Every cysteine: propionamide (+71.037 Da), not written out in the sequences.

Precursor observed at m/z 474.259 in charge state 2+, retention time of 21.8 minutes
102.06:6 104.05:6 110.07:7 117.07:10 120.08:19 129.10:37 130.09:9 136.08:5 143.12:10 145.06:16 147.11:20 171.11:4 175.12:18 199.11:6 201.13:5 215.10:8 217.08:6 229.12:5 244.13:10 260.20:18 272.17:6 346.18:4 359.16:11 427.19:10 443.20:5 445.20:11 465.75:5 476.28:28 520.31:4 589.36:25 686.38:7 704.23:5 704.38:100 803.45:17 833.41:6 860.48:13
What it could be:
1) SGVDISEIK - high, 99%
Mods: none
Formula: C40H70N10O16
Theoretical neutral mass: 946.4971 Da
Backbone bonds with an ion: 7 of 8
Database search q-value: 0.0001
Order taken from the database: S6-E7
Labelled peaks: {"147.11": "y1 +K", "260.20": "y2 +I", "476.28": "y4 +SE", "589.36": "y5 +I", "704.38": "y6 +D", "803.45": "y7 +V", "860.48": "y8 +G", "145.06": "b2 +SG", "244.13": "b3 +V", "359.16": "b4 +D", "129.10": "y1-18", "130.09": "y1-17", "686.38": "y6-18", "117.07": "a2", "465.75": "parent-17(2+)", "201.13": "internal IS", "215.10": "internal VD", "217.08": "internal SE", "229.12": "internal DI", "445.20": "internal DISE", "102.06": "immonium E"}

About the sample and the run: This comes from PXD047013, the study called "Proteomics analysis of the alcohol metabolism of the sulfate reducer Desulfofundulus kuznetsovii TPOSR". The sample comes from Desulfofundulus sp. TPOSR. Experimental condition: strain: TPOSR (DSM 110707); genome: GCF_011393055.1; material: cells; treatment: lactate (20 mM) as electron donor; time: mid-exponential phase. Proteolysis was carried out with trypsin. Instrument: Orbitrap Exploris 480; fragmentation: HCD.